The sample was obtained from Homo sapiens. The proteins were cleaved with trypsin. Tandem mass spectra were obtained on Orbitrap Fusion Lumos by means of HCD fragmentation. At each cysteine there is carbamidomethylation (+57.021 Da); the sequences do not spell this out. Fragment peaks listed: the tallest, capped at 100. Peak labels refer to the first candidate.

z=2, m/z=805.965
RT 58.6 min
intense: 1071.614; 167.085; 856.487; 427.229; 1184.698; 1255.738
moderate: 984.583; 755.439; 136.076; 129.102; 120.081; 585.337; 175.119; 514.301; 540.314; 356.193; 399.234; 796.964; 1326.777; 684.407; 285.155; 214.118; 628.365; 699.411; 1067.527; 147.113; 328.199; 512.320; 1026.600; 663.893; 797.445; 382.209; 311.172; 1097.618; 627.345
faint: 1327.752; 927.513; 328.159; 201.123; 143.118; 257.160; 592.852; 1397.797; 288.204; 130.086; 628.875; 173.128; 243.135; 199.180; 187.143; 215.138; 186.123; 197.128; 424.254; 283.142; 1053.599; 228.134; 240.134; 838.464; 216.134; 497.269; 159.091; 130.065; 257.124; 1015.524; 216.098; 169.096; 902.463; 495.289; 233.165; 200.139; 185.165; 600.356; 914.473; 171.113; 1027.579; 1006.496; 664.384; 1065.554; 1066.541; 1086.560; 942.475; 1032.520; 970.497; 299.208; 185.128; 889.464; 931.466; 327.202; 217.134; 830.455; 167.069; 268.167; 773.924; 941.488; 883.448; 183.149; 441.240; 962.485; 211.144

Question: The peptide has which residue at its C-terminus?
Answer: The residue is arginine (R).

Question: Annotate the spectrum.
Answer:
- 175.119: y1
- 514.301: y4
- 585.337: y5
- 684.407: y6
- 984.583: y9
- 1071.614: y10
- 1184.698: y11
- 592.852: y11^2
- 1255.738: y12
- 628.365: y12^2
- 1326.777: y13
- 663.893: y13^2
- 1397.797: y14
- 699.411: y14^2
- 214.118: b3
- 285.155: b4
- 356.193: b5
- 427.229: b6
- 540.314: b7
- 627.345: b8
- 755.439: b9
- 856.487: b10
- 927.513: b11
- 1026.600: b12
- 1097.618: b13
- 399.234: y3-H2O
- 497.269: y4-NH3
- 1053.599: y10-H2O
- 186.123: a3
- 257.160: a4
- 328.199: a5
- 512.320: a7
- 796.964: precursor-H2O^2
- 797.445: precursor-NH3^2
- 143.118: internal VA-CO
- 169.096: internal AP
- 171.113: internal VA
- 173.128: internal IS-CO
- 183.149: internal PI-CO
- 185.128: internal AI
- 201.123: internal IS
- 211.144: internal PI
- 215.138: internal IE-CO
- 216.134: internal SK
- 228.134: internal GVA
- 243.135: internal IE
- 268.167: internal VAP
- 327.202: internal AAAI

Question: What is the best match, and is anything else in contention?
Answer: GGVAAAISKTAVAPIER (very strong, 98%)